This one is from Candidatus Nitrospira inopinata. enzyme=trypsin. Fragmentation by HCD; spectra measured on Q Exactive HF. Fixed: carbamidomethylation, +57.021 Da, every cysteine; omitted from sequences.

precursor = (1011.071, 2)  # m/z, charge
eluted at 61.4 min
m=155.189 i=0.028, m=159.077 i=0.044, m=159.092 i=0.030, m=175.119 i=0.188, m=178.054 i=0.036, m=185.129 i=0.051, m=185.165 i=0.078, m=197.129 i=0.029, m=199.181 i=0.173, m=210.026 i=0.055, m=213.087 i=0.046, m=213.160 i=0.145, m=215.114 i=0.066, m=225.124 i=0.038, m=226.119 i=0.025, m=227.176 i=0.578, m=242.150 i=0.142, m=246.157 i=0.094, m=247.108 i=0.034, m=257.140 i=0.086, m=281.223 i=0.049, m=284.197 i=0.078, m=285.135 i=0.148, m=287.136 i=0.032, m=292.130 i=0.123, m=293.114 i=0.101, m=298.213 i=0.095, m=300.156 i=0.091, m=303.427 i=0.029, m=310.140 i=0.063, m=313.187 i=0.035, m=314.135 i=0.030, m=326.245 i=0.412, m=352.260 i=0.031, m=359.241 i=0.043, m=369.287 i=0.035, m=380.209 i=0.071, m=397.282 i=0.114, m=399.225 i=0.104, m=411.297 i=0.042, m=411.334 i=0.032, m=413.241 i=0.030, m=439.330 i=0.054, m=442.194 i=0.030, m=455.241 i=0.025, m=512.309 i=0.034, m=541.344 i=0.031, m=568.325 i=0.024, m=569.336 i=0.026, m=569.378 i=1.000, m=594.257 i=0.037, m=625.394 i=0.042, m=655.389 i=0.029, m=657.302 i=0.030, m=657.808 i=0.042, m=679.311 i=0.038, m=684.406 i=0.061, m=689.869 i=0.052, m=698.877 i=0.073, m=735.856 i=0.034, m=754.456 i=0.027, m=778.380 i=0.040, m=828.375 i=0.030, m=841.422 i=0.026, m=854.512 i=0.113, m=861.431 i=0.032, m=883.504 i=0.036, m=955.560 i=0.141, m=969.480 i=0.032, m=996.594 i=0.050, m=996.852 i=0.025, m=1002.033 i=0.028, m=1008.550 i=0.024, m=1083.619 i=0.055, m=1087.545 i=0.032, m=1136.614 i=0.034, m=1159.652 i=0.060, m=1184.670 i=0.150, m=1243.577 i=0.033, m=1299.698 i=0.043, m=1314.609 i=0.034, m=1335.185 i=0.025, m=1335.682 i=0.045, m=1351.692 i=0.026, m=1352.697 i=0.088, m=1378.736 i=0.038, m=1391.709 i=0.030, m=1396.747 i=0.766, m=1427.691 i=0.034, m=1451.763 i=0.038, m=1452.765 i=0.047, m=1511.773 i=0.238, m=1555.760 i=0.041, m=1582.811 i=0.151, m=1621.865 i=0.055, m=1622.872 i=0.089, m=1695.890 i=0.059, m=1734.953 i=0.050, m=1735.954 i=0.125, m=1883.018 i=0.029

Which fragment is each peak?
175.119 y1; 246.157 y2; 359.241 y3; 569.378 y5; 684.406 y6; 854.512 y8; 955.560 y9; 1083.619 y10; 1184.670 y11; 1299.698 y12; 1396.747 y13; 698.877 y13^2; 1511.773 y14; 1582.811 y15; 1695.890 y16; 227.176 b2; 326.245 b3; 439.330 b4; 625.394 b6; 1452.765 b14; 1378.736 y13-H2O; 689.869 y13-H2O^2; 199.181 a2; 411.334 a4; 159.077 int TG; 185.129 int LA; 185.165 int LV-CO; 213.087 int DP; 213.160 int LV; 284.197 int VLA; 287.136 int QTG; 298.213 int LLA; 300.156 int LAD; 314.135 int PDT; 397.282 int LVLA; 399.225 int VLAD; 442.194 int PDTQ

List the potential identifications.
LLVLADPDTQTGLDPLLAR
P(correct): 0.99